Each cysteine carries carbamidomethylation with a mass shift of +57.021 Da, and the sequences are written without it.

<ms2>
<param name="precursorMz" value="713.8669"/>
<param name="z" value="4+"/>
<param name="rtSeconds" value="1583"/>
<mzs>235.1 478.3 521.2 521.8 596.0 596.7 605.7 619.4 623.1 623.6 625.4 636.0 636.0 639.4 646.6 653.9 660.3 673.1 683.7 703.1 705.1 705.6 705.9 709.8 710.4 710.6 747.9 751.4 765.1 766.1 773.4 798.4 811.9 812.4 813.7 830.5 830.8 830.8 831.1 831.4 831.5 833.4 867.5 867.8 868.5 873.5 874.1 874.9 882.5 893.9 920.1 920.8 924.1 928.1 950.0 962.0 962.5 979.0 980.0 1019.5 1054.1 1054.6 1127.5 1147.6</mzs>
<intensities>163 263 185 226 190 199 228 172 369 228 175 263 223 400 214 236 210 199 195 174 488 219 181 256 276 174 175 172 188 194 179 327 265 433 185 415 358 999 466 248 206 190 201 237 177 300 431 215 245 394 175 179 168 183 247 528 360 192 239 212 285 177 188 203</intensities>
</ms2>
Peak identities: 625.4 y5, 882.5 y7, 653.9 y11²⁺, 623.1 y17³⁺, 962.0 y18²⁺, 1054.1 y20²⁺, 1147.6 y21²⁺, 798.4 y22³⁺, 830.8 y23³⁺, 928.1 y25³⁺, 235.1 b2, 1127.5 b11-H2O, 765.1 b15-H2O²⁺ or y21³⁺
Putative IDs:
* AYEPVWAIGTGKTATPQQAQEVHEKL 0.90
Modified residues: none | Formula: C128H198N34O40 | Backbone bonds with an ion: 11 of 25 | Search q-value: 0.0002

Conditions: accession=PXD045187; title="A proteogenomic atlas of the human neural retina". The sample originates from Homo sapiens. The sample: material: neural retina; clinical group: healthy (no visual impairment). Proteolysis was carried out with chymotrypsin. Instrument = timsTOF Pro 2. MS2 resolution: low (0.5 m/z tolerance).